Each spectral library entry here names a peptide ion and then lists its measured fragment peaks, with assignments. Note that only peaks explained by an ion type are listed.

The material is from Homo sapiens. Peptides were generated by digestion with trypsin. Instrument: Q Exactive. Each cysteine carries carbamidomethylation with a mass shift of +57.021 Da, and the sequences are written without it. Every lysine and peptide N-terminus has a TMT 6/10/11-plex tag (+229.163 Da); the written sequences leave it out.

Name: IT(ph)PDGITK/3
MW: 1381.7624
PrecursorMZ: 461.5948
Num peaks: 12
230.170 100 cleaved tag
315.259 18 a1
343.254 23 b1
376.275 46 y1
426.290 76 b2-H3PO4
477.323 93 y2
524.265 4 b2
638.370 15 b4-H3PO4
647.428 4 y4
695.391 18 b5-H3PO4
736.347 4 b4
793.367 4 b5
ID confidence: high

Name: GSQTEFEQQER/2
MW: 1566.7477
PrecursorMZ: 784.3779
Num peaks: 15
120.081 20 Imm-F
158.092 9 y1-NH3
175.119 50 y1
230.170 100 cleaved tag
287.192 7 b1
474.286 9 a3
502.280 11 b3
560.277 9 y4
603.330 12 b4
704.377 8 a5
732.369 31 b5
836.389 9 y6
879.441 14 b6
965.431 5 y7
1008.480 15 b7
ID confidence: high